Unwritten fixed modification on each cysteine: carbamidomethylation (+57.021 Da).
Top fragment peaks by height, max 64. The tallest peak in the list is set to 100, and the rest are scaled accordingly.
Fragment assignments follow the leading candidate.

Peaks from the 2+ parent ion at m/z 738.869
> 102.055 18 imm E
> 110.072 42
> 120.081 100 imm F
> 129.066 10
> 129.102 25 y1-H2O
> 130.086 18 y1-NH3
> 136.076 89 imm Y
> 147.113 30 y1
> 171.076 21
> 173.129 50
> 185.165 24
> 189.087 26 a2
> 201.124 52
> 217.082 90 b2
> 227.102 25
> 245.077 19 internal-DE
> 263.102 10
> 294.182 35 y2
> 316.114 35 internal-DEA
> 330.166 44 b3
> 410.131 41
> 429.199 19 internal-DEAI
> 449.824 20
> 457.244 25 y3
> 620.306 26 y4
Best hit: TDIVDEAIYYFK - near certain
Mods: none
Chemical formula: C70H101N13O22
Calculated monoisotopic mass: 1475.7184 Da
Explained intensity: 67%
Backbone bonds with an ion: 6 of 11
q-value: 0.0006
Precursor neutral mass: 1475.723 Da
Stretches of unproven order: T1-D2, V4-I8

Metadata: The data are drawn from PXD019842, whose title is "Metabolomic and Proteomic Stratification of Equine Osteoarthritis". Species of origin: Equus caballus. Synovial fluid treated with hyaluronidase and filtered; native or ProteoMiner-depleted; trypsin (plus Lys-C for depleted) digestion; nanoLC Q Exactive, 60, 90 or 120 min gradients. Sample details: material: synovial fluid; extract: ProteoMiner depleted. Digestion enzyme: trypsin. The instrument used was Q Exactive.